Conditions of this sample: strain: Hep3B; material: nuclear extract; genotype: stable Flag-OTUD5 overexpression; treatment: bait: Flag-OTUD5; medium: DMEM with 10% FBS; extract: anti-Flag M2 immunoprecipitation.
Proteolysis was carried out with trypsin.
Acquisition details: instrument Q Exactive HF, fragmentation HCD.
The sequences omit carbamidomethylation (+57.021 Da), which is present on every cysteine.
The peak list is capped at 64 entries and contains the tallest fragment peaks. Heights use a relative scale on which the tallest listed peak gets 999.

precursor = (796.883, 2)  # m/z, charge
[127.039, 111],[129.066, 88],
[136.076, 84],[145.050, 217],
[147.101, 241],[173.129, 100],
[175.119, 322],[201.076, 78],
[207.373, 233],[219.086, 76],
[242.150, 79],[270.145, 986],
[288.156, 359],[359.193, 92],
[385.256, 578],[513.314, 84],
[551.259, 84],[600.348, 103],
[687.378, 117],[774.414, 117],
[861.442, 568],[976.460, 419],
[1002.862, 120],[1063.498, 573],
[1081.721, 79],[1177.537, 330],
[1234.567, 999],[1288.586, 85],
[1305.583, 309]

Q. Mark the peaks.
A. 1234.567 y12, 270.145 b3-H2O, 385.256 y3, 1063.498 y10, 861.442 y8, 976.460 y9, 288.156 b3, 1177.537 y11, 175.119 y1, 687.378 y6, 774.414 y7, 600.348 y5, 359.193 b4, 129.066 int(AG), 1288.586 y13-NH3, 513.314 y4, 242.150 int(LAG)

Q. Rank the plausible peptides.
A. SSLAGNSDSSSSQPLR, 99%